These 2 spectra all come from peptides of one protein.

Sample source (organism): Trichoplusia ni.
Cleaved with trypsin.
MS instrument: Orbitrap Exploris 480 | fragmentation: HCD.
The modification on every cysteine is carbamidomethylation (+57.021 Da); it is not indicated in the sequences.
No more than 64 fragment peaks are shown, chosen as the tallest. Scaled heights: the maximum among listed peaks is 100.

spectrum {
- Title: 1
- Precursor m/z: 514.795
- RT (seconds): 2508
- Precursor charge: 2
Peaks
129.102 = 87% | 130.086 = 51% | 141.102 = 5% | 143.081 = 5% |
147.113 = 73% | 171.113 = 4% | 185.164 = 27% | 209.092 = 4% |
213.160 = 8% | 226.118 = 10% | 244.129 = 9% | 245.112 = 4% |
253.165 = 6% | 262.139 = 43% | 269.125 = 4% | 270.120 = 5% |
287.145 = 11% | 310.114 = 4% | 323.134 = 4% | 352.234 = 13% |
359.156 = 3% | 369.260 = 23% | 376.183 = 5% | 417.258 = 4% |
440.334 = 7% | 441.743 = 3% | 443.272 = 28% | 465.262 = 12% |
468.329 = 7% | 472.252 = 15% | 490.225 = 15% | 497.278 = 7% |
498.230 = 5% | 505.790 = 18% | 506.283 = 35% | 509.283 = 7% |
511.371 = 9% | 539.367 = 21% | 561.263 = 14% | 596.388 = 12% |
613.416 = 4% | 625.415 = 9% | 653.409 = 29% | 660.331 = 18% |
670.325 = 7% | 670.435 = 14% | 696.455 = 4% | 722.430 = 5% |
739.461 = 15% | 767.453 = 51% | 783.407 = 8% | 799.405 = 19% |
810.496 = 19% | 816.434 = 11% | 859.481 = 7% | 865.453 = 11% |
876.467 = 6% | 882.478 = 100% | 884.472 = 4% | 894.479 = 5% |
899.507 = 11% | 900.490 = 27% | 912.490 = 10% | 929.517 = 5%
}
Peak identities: y1-H2O (129.102), y1-NH3 (130.086), y1 (147.113), int VA (171.113), a2 (185.164), b2 (213.160), y2-H2O (244.129), y2-NH3 (245.112), y2 (262.139), b3-NH3 (352.234), y3-NH3 (359.156), b3 (369.260), y3 (376.183), a4 (440.334), b9++ (441.743), y9++ (465.262), b4 (468.329), y5 (490.225), prec-H2O++ (505.790), prec-NH3++ (506.283), a5 (511.371), b5 (539.367), y6 (561.263), b6 (596.388), a7 (625.415), b7 (653.409), y7 (660.331), a8 (739.461), b8 (767.453), y8-NH3 (799.405), y8 (816.434), b9-NH3 (865.453), b9 (882.478), y9-NH3 (912.490), y9 (929.517)
Hits:
#1 VLRVAGGNDK, probability 0.99

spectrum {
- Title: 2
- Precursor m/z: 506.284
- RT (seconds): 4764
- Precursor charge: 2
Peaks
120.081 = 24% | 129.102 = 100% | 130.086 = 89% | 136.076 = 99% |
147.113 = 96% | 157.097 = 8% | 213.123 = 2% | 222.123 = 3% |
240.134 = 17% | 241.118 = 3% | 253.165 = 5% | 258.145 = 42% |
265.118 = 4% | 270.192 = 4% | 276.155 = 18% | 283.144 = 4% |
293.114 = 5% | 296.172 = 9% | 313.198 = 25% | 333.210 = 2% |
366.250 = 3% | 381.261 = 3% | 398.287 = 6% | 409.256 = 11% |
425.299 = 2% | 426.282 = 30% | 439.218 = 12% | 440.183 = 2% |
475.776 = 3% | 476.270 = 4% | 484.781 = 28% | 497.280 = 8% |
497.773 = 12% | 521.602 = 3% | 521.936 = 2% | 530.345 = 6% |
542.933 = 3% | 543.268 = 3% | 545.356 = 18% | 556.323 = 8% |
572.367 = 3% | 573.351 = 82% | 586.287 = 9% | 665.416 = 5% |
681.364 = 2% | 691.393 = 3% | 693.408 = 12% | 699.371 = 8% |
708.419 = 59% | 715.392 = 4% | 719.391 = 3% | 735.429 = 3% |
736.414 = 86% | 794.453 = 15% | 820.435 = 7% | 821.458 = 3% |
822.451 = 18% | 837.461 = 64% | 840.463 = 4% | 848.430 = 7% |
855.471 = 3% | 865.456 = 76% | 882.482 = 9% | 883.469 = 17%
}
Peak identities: immonium F (120.081), a1 (129.102), y1-NH3 (130.086), immonium Y (136.076), y1 (147.113), b1 (157.097), y2-H2O (258.145), int YE-CO (265.118), int RI (270.192), y2 (276.155), int YE (293.114), b2-NH3 (296.172), b2 (313.198), a3 (398.287), b3-NH3 (409.256), b3 (426.282), y3 (439.218), int FYE (440.183), prec-H2O++ (497.280), prec-NH3++ (497.773), a4 (545.356), b4-NH3 (556.323), b4 (573.351), y4 (586.287), y5-H2O (681.364), y5 (699.371), a5 (708.419), b5-NH3 (719.391), b5 (736.414), y6-H2O (837.461), b6-NH3 (848.430), y6 (855.471), b6 (865.456)
Hits:
#1 [Carbamyl]-LRIFYEK, probability 0.90

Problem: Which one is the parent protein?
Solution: 40S ribosomal protein S6 (LOC113503306, A0A7E5WJQ8).

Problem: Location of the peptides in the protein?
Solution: LRIFYEK (24-30), VLRVAGGNDK (49-58).

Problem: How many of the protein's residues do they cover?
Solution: 17/253 residues (7%).